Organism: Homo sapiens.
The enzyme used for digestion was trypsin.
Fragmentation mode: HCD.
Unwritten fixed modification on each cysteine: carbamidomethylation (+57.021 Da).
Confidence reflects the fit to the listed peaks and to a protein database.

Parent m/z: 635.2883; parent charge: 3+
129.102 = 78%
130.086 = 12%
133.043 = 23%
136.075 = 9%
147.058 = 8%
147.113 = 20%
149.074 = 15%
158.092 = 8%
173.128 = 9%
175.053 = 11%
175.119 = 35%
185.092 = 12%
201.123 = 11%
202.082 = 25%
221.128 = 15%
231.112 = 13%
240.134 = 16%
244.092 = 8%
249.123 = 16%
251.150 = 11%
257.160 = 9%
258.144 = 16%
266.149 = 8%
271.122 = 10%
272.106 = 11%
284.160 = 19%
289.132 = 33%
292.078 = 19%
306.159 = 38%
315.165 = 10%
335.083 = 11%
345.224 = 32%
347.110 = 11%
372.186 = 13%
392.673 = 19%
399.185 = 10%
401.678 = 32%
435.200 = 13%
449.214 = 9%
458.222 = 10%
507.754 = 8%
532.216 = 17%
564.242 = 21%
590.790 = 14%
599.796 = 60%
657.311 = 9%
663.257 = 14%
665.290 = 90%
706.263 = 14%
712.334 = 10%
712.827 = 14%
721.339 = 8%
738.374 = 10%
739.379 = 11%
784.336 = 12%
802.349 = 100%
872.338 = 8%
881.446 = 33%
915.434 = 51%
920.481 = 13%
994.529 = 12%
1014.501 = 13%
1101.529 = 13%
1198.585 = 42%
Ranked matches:
  [+43.0058]-MCKQDPSVLHTEEMR (99%)
Chemical formula: C76H126N24O27S3
Mass error: +2.3 ppm
Matched peaks: [(175.12, "y1"), (306.16, "y2"), (435.20, "y3"), (564.24, "y4"), (665.29, "y5"), (802.35, "y6"), (401.68, "y6++"), (915.43, "y7"), (458.22, "y7++"), (1014.50, "y8"), (507.75, "y8++"), (1101.53, "y9"), (1198.59, "y10"), (599.80, "y10++"), (657.31, "y11++"), (721.34, "y12++"), (175.05, "b1"), (335.08, "b2"), (706.26, "b5"), (158.09, "y1-NH3"), (289.13, "y2-NH3"), (784.34, "y6-H2O"), (392.67, "y6-H2O++"), (449.21, "y7-H2O++"), (590.79, "y10-H2O++"), (712.33, "y12-H2O++"), (712.83, "y12-NH3++"), (872.34, "b7-H2O"), (147.06, "a1"), (185.09, "internal PS"), (244.09, "internal QD"), (251.15, "internal LH"), (257.16, "internal KQ"), (266.15, "internal PSV-H2O"), (284.16, "internal PSV"), (372.19, "internal KQD"), (399.19, "internal DPSV"), (532.22, "internal CKQD"), (133.04, "imm(C(cam))")]